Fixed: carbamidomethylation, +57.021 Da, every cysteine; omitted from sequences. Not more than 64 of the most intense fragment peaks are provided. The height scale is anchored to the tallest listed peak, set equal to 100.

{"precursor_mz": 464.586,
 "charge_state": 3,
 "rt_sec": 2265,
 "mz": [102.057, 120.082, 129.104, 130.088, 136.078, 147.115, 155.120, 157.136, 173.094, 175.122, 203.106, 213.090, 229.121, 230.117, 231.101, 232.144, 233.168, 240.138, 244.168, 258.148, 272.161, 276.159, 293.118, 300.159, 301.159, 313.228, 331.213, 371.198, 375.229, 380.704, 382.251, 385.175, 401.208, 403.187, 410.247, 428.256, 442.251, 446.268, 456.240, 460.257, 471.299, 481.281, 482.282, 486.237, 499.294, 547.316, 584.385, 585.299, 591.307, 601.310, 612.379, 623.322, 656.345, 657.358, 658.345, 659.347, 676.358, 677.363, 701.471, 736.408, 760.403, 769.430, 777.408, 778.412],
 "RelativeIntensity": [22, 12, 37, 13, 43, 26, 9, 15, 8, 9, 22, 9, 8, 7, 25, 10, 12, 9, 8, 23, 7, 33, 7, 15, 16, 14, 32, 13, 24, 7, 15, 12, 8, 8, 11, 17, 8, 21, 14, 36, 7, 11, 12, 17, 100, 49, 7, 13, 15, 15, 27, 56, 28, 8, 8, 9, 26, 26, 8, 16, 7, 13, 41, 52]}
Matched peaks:
623.32,y5
136.08,Imm-Y
460.26,y4
331.21,y3
656.35,b6
102.06,Imm-E
486.24,b4
736.41,y6
769.43,b7
232.14,y2
175.12,y1
442.25,y4-H2O
Leading candidate: KNQDVALYEVGR, probability 0.99
Formula: C60H98N18O20; Intensity explained: 24%; Bond coverage: 7 of 11; From protein: Phenylalanine--tRNA ligase beta subunit (pheT, A0AAW9K3W0); Residues: 573-584; Stretches of unproven order: K1-D4, V5-A6
Probably co-isolated: KAIDAITETAVEK [z=3] - y1 147.12, y2 276.16, b3 313.23, y3 375.23, b4 428.26, y4 446.27, b5 499.29, y5 547.32, b6 612.38, y6 676.36, y7 777.41

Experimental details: The sample: material: bacterial cells; medium: meat simulation medium; time: exponential growth phase. Enzyme used for proteolysis: trypsin. Fragmentation was carried out by HCD, with Q Exactive HF-X as the instrument.